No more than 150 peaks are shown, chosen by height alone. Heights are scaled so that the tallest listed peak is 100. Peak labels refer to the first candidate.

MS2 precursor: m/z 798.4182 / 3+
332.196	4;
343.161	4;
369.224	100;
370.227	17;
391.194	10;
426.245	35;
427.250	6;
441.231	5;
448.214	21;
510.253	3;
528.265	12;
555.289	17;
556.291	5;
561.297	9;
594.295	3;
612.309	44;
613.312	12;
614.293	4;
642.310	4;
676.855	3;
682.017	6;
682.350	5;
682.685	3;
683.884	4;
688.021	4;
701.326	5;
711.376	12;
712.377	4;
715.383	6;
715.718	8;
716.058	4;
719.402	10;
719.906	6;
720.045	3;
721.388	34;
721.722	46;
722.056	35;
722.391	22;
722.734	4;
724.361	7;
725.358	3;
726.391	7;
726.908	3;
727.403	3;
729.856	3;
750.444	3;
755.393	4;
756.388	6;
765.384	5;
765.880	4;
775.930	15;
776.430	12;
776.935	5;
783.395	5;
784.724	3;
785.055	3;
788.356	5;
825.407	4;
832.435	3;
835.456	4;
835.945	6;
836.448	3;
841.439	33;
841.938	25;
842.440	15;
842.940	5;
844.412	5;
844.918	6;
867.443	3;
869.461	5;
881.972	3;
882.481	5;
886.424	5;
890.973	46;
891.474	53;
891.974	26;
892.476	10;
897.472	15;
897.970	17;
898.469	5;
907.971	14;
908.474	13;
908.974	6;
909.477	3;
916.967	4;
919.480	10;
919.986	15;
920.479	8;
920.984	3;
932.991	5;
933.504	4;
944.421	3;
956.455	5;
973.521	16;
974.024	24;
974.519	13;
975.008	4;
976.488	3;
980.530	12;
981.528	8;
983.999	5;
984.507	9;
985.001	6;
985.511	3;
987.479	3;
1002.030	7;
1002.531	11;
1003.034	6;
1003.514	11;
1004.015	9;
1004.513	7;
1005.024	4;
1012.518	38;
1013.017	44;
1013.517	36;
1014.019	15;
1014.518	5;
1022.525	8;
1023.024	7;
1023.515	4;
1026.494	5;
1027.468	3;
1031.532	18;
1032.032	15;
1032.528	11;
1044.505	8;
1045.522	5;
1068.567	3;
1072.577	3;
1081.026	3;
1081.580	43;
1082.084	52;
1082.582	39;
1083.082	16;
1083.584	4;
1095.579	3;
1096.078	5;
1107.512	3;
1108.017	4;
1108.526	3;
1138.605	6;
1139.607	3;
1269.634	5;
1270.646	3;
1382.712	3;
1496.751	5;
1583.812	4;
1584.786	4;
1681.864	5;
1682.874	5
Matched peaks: b3 (332.196); y3 (391.194); y4 (448.214); y5 (561.297); y19^3 (688.021); y6 (724.361); y6 isotope (725.358); y7 (825.407); y8 (956.455); y19-H2O^2 (1022.525); y19-H2O^2 isotope (1023.024); y9 (1027.468); y19^2 (1031.532); y19^2 isotope (1032.032); y19^2 2nd isotope (1032.528)
Peptide: AFLPLLN[Deamidated]PQ[Deamidated]ASIVAMTYLGSER [85%]
Mods: deamidation on N7 and deamidation on Q9 | Bonds covered: 8 of 21 | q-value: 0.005 | Neutral mass: 2392.233 Da
Likely also present: TEPLSPELLSAMLEAVVGEGPPR (3+), giving y3 (369.224); y4 (426.245); b4 (441.231); b5 (528.265); y5 (555.289); y6 (612.309); y7 (711.376); b8 (867.443); b9 (980.530); b12 (1269.634); b13 (1382.712); b16 (1681.864)

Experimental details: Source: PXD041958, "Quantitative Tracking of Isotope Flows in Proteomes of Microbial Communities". Cleaved with trypsin. The peptide ions were fragmented by CID; the mass spectrometer was LTQ Orbitrap Velos.